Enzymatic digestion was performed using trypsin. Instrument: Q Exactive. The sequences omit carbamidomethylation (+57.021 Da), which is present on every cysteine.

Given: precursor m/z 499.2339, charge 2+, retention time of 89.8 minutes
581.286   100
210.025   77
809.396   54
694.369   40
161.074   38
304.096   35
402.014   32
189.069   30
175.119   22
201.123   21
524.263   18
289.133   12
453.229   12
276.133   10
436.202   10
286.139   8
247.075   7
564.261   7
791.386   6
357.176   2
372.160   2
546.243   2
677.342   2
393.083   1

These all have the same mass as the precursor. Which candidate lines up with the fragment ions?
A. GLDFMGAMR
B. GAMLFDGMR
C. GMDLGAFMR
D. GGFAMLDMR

C, that is, GMDLGAFMR. b and y ions that find a matching peak: 2 for A, 1 for B, 8 for C and 1 for D.

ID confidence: near certain
Fragment matches: {"y1": 175.12, "y3": 453.23, "y4": 524.26, "y5": 581.29, "y6": 694.37, "y7": 809.40, "b2": 189.07, "b3": 304.10, "y2-NH3": 289.13, "y3-NH3": 436.20, "y5-NH3": 564.26, "y6-NH3": 677.34, "y7-H2O": 791.39, "a2": 161.07, "int(MD)": 247.08, "int(GAF)": 276.13, "int(DLG)": 286.14, "int(DLGA)": 357.18}